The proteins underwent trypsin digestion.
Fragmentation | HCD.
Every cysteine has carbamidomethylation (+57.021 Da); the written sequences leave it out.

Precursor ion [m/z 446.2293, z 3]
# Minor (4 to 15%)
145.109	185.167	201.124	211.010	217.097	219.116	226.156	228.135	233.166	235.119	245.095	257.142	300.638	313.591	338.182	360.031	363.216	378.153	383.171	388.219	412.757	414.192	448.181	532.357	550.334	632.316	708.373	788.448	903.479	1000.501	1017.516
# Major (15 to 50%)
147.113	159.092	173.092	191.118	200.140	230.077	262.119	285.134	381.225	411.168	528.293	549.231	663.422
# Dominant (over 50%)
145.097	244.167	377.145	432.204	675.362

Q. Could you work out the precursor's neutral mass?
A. Applying (m/z − 1.00728) × 3 yields 1335.666 Da.

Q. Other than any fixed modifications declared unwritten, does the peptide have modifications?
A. No, none to report.

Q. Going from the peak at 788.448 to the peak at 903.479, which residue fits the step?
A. A residue mass of 115.027, that of aspartate (D), matches the observed gap of 115.031.

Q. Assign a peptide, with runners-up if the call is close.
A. TAFNDIFFHPK
How sure: 0.99
Also possible: -

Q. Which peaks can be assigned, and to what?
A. 145.097 a2, 675.362 y5, 432.204 internal-FFH, 244.167 y2, 377.145 internal-FND, 173.092 b2, 528.293 y4, 381.225 y3, 549.231 b5, 230.077 internal-ND, 191.118 y3++, 285.134 internal-FH, 262.119 internal-FN, 147.113 y1, 903.479 y7, 1017.516 y8, 363.216 y3-H2O, 788.448 y6, 235.119 internal-HP, 338.182 y5++, 448.181 internal-AFND, 257.142 internal-FH-CO, 226.156 y2-H2O

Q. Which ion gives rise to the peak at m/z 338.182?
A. That's y5++ at m/z 338.182, in other words the last 5 residues (FFHPK), charge 2+.

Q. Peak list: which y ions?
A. y1, y2, y3, y4, y5, y6, y7 and y8.